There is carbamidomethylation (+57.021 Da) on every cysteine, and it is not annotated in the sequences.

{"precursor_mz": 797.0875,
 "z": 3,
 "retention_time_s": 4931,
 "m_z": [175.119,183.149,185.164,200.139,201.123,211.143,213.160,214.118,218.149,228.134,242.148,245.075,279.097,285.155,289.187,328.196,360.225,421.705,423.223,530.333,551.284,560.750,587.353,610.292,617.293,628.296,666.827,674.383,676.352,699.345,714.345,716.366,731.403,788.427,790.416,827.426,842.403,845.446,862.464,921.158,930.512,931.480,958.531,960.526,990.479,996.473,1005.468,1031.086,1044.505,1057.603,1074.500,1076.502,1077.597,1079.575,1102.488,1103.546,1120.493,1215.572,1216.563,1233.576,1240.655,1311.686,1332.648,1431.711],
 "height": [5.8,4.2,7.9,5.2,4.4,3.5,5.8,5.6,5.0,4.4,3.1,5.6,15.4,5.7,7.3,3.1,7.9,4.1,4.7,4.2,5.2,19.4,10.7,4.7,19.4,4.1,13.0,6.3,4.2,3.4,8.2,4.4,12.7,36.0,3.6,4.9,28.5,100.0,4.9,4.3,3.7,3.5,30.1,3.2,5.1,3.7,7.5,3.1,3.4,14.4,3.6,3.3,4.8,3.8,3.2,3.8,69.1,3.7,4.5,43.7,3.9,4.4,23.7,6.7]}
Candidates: {"PPIDQYQYDLVVLGGGSGGLAAAK": "confident"}
Mods: none | Elemental formula: C108H169N27O34 | Calculated monoisotopic mass: 2388.2325 Da | Matched intensity: 78% | Bonds covered: 18 of 23 | Taxon: Nasonia vitripennis | Observed mass: 2388.241 Da | Order not shown by the fragments: P1-D4, G19-L20, A23-K24
Fragment ions: 218.149 = y2, 289.187 = y3, 360.225 = y4, 530.333 = y6, 587.353 = y7, 674.383 = y8, 731.403 = y9, 788.427 = y10, 845.446 = y11, 958.531 = y12, 1057.603 = y13, 423.223 = b4, 551.284 = b5, 714.345 = b6, 842.403 = b7, 1005.468 = b8, 1120.493 = b9, 1233.576 = b10, 1332.648 = b11, 1431.711 = b12, 201.123 = y2-NH3, 1102.488 = b9-H2O, 1215.572 = b10-H2O, 1216.563 = b10-NH3, 183.149 = internal-PI-CO, 185.164 = internal-LV-CO, 211.143 = internal-PI, 213.160 = internal-LV, 214.118 = internal-AAA, 228.134 = internal-LGG, 242.148 = internal-GLA, 279.097 = internal-YD, 285.155 = internal-LGGG, 617.293 = internal-PIDQY
Looks chimeric with: KAQPSLKPLIAYFEGELNKLK [z=3] - 200.139 = b2, 328.196 = b3, 1077.597 = y9, 1240.655 = y10, 1311.686 = y11

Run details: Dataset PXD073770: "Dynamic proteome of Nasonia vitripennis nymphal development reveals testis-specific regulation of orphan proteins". The sample was taken from Nasonia vitripennis. Digestion enzyme: trypsin. Which instrument? Q Exactive HF.